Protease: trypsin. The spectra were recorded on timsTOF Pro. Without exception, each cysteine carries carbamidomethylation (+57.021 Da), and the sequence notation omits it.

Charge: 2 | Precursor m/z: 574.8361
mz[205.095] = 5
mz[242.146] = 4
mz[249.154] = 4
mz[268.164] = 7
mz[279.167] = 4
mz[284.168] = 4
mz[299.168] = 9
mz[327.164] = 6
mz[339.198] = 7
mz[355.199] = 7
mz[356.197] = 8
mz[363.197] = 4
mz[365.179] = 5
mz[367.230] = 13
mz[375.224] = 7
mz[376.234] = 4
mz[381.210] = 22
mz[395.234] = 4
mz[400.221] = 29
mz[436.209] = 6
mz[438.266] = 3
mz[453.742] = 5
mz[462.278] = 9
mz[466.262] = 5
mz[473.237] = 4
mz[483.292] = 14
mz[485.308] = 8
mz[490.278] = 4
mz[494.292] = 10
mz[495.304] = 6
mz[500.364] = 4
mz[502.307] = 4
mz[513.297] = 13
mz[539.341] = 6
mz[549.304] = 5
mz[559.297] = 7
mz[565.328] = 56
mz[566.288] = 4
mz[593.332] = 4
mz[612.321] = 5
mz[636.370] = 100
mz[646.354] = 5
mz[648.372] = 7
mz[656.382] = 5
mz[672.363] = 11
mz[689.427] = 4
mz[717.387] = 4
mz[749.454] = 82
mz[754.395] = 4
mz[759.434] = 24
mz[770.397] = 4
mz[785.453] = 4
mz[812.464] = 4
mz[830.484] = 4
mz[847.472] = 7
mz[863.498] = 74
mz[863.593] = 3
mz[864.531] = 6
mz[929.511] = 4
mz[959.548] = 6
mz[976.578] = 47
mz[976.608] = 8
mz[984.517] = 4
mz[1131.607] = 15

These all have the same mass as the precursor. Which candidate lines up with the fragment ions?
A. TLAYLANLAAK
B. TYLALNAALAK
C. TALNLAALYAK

C, i.e. TALNLAALYAK. b and y ions matched to peaks: 1 for A, 0 for B and 9 for C.

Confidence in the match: almost certain
Labelled peaks:
y6: 636.370
y7: 749.454
y8: 863.498
y5: 565.328
y9: 976.578
b4: 400.221
y3: 381.210
b5: 513.297
y4: 494.292
int. ALN: 299.168
a5: 485.308
b3-H2O: 268.164
y9-NH3: 959.548